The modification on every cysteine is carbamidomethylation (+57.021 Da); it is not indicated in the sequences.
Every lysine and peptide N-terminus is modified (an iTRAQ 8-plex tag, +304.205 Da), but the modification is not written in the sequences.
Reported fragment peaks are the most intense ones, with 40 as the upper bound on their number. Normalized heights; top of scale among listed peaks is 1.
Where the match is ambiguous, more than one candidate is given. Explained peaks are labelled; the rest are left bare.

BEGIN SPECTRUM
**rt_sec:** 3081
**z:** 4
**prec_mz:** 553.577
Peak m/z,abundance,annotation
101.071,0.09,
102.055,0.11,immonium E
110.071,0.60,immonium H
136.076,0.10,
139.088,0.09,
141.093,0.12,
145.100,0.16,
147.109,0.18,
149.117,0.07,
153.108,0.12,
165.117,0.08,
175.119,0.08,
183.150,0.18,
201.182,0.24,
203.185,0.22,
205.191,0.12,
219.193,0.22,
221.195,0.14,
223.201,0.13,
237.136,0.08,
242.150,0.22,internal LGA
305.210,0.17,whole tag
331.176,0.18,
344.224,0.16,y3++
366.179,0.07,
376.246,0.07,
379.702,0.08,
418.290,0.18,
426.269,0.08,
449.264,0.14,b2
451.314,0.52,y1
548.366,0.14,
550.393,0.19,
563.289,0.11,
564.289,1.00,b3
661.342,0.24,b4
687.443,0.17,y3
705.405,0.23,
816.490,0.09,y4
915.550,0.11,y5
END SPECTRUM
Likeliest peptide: SGDPPLGALLAVEHVK - firm, 99%
Modifications: only the fixed ones | Intensity explained: 48% | Backbone bonds with an ion: 7 of 15 | From protein: Bifunctional glutamate/proline--tRNA ligase (EPRS1, A0A452FIH7) | Position in protein: 10-25 | Specificity: one end was not made by the enzyme | Residues whose order the peaks leave open: S1-G2, P5-A11, H14-V15

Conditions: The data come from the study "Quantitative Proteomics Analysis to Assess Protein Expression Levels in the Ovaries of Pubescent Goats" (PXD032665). Biological source: Capra hircus. Sample conditions: strain: Anhui white goat; material: ovary; itraq mix: prepubertal and pubertal ovaries. Digested with trypsin. Note that the instrument was Q Exactive HF.